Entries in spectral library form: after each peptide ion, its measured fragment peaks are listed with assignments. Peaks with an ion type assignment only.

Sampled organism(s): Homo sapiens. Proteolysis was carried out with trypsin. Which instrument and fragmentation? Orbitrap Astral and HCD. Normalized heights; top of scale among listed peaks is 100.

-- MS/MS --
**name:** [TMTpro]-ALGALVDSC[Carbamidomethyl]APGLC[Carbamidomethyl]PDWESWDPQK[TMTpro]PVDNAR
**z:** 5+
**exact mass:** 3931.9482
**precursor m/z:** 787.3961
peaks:
1) 155.081 : 17 PG internal
2) 159.091 : 25 imm(W)
3) 213.087 : 9 PD internal
4) 215.103 : 6 VD internal
5) 268.165 : 15 PGL internal
6) 302.112 : 8 DW internal
7) 328.186 : 8 LVD internal
8) 360.198 : 22 y3
9) 376.250 : 10 b1
10) 399.165 : 6 PDW internal
11) 428.197 : 19 PGLC[Carbamidomethyl] internal
12) 475.225 : 7 y4
13) 489.335 : 10 b2
14) 546.356 : 18 b3
15) 589.402 : 11 a4
16) 617.394 : 83 b4
17) 640.272 : 11 PGLC[Carbamidomethyl]PD internal
18) 658.416 : 6 PQK[TMTpro] internal
19) 664.883 : 100 y9++
20) 671.346 : 30 y6
21) 722.395 : 11 y10++
22) 730.477 : 81 b5
23) 829.546 : 16 b6
24) 858.949 : 9 y12++
25) 859.451 : 15 y12++ M+1
26) 923.469 : 9 y13++
27) 944.577 : 9 b7
28) 1016.515 : 8 y14++
29) 1122.553 : 17 y16++
30) 1262.669 : 9 b10
31) 1328.763 : 16 y9
Probability correct: 99%

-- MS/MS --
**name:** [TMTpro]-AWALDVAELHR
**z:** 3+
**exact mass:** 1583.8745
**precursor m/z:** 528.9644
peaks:
1) 110.071 : 18 imm(H)
2) 159.091 : 11 imm(W)
3) 175.118 : 28 y1
4) 185.128 : 6 AL internal
5) 187.108 : 10 DV-CO internal
6) 215.101 : 8 DV internal
7) 229.118 : 9 LD internal
8) 295.151 : 9 y2-NH3
9) 300.154 : 11 ALD internal
10) 305.215 : 13 whole tag
11) 313.172 : 6 y5++
12) 376.251 : 52 b1
13) 425.261 : 25 y3
14) 554.303 : 30 y4
15) 562.332 : 38 b2
16) 605.371 : 9 a3
17) 625.339 : 62 y5
18) 633.369 : 100 b3
19) 724.412 : 25 y6
20) 746.452 : 10 b4
21) 839.431 : 58 y7
22) 861.478 : 39 b5
23) 952.528 : 10 y8
Probability correct: 99%

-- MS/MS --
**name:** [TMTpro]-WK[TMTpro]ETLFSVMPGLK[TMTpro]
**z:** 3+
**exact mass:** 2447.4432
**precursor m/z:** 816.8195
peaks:
1) 359.740 : 16 y4++
2) 577.343 : 49 b4++
3) 621.422 : 31 y3
4) 633.889 : 61 b5++
5) 707.426 : 38 b6++
6) 718.476 : 83 y4
7) 741.926 : 43 b7-H2O++
8) 750.948 : 100 b7++
9) 800.464 : 33 b8++
10) 849.518 : 30 y5
Probability correct: 99%

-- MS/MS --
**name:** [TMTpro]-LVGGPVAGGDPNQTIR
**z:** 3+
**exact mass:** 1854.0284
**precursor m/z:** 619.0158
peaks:
1) 175.119 : 7 y1
2) 212.103 : 4 PN internal
3) 301.114 : 3 AGGD internal
4) 305.214 : 3 whole tag
5) 340.163 : 4 PNQ internal
6) 364.704 : 6 y6++
7) 389.250 : 3 y3
8) 390.303 : 6 a1
9) 418.297 : 14 b1
10) 517.308 : 3 y4
11) 517.364 : 9 b2
12) 574.388 : 7 b3
13) 603.415 : 3 a4
14) 631.350 : 3 y5
15) 631.409 : 100 b4
16) 711.375 : 2 y6-NH3
17) 728.404 : 65 y6
18) 799.538 : 3 a6
19) 827.530 : 9 b6
20) 900.455 : 7 y8
21) 957.474 : 26 y9
22) 1028.507 : 13 y10
23) 1127.627 : 3 b10
Probability correct: 99%